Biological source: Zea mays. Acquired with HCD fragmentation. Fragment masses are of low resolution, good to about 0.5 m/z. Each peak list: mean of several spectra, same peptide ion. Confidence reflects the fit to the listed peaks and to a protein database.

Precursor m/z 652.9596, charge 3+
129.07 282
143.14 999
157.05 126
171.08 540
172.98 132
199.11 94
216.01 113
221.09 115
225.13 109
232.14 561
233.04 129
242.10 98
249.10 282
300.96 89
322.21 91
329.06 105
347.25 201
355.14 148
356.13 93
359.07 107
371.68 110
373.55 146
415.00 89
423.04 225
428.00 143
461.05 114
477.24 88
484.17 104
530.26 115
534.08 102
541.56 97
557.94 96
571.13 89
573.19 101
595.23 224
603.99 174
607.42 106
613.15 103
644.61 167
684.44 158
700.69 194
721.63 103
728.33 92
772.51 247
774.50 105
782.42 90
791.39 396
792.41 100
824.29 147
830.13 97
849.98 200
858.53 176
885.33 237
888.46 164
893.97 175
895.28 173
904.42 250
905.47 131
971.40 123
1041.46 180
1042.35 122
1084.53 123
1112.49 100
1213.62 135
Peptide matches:
  GLAGDGSADTAHLSNNEN[Deamidated]GR (very strong)
Modifications: deamidation on N18
Formula: C76H121N27O34
Matched intensity: 46%
Backbone bonds with an ion: 12 of 19
Order not fixed by the main ion series: G1-L2, G6-D9, S14-N15, N16-E17, G19-R20
Labelled peaks: 143.14 (a2), 232.14 (y2), 171.08 (b2), 791.39 (y7), 904.42 (y8), 772.51 (y15++), 347.25 (y3), 1041.46 (y9), 858.53 (y17++), 893.97 (y18++), 684.44 (b15++), 1213.62 (y11), 905.47 (y8 isotope), 1042.35 (y9 isotope), 530.26 (a7), 607.42 (y11++), 573.19 (y5-NH3), 792.41 (y7 isotope), 1112.49 (y10), 242.10 (b3), 830.13 (y16++)